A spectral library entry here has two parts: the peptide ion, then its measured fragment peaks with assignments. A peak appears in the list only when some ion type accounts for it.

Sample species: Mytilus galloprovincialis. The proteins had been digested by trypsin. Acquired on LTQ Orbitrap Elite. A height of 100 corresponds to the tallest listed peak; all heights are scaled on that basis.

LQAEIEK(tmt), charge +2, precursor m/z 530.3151
101.071	9	imm(Q)
102.055	9	imm(E)
214.155	9	a2
225.123	25	b2-NH3
230.170	67	tag ion
242.150	68	b2
296.161	3	b3-NH3
311.135	7	internal-QAE-H2O
313.187	18	b3
314.172	3	internal-AEI
329.146	9	internal-QAE
376.275	74	y1
424.220	3	b4-H2O
442.228	2	b4
464.768	2	y6-H2O++
487.307	12	y2-H2O
505.318	100	y2
618.402	57	y3
729.435	13	y4-H2O
747.444	35	y4
800.465	3	y5-H2O
818.481	61	y5
929.513	11	y6-NH3
Probability: 0.98

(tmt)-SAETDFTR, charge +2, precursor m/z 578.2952
102.055	6	imm(E)
112.087	10	imm(R-NH3)
120.081	47	imm(F)
158.092	25	y1-NH3
175.119	78	y1
230.170	71	tag ion
259.140	25	y2-NH3
276.166	9	y2
289.207	11	a1
317.202	16	b1
346.141	4	internal-TDF-H2O
360.245	10	a2
364.151	5	internal-TDF
388.239	12	b2
406.209	6	y3-NH3
423.235	63	y3
489.287	10	a3
517.282	31	b3
521.234	4	y4-NH3
538.263	5	y4
590.334	5	a4
600.320	7	b4-H2O
618.331	14	b4
622.282	4	y5-NH3
639.309	12	y5
715.344	6	b5-H2O
733.356	100	b5
768.351	5	y6
839.390	8	y7
852.430	5	a6
880.421	11	b6
Probability: 0.99

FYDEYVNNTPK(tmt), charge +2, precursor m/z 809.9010
120.081	55	imm(F)
136.076	67	imm(Y)
230.170	54	tag ion
283.144	44	a2
311.138	9	b2
330.143	3	internal-NNT
376.275	27	y1
390.131	4	internal-YDE-H2O
408.139	21	internal-YDE
426.166	28	b3
473.328	100	y2
555.210	3	b4
556.366	4	y3-H2O
574.376	15	y3
671.393	3	y4-NH3
688.416	5	y4
785.432	7	y5-NH3
802.462	12	y5
901.534	6	y6
Probability: 0.99